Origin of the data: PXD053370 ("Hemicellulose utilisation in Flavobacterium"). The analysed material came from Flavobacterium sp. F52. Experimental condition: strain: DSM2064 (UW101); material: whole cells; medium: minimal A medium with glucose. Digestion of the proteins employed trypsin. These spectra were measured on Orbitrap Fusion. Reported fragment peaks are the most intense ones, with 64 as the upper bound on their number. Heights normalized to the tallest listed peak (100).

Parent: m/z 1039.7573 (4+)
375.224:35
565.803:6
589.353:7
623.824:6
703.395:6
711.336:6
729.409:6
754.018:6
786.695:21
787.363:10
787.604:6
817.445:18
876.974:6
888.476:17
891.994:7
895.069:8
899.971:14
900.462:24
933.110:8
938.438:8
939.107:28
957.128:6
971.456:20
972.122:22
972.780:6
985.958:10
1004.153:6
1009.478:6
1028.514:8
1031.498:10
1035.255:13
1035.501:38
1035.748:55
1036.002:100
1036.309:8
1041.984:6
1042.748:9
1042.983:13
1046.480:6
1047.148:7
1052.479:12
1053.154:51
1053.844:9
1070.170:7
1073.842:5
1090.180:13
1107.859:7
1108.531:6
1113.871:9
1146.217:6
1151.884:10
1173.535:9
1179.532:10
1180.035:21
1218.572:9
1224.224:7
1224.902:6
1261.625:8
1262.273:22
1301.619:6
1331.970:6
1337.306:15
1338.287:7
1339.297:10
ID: TLRPYDDKGNLEYYQNNWAPM(ox)NIVNELANNTLDIK
Confidence in the match: 80%
Competing matches: TLRPYDDKGNLEYYQNNW(ox)APMNIVNELANNTLDIK - 10%
Fragment annotation (first sequence):
375.224 → y3
565.803 → y10 2+
589.353 → y5
703.395 → y6
817.445 → y7
888.476 → y8
938.438 → b23 3+
971.456 → b24 3+
985.958 → b16 2+
1009.478 → b25 3+
1028.514 → b9-H2O
1035.255 → precursor-H2O 4+
1035.501 → precursor-NH3 4+
1035.748 → precursor-NH3 4+ iso1
1036.002 → precursor-NH3 4+ iso2
1042.983 → b17 2+
1052.479 → b26 3+
1090.180 → b27 3+
1113.871 → b28 3+
1151.884 → b29 3+
1337.306 → b34 3+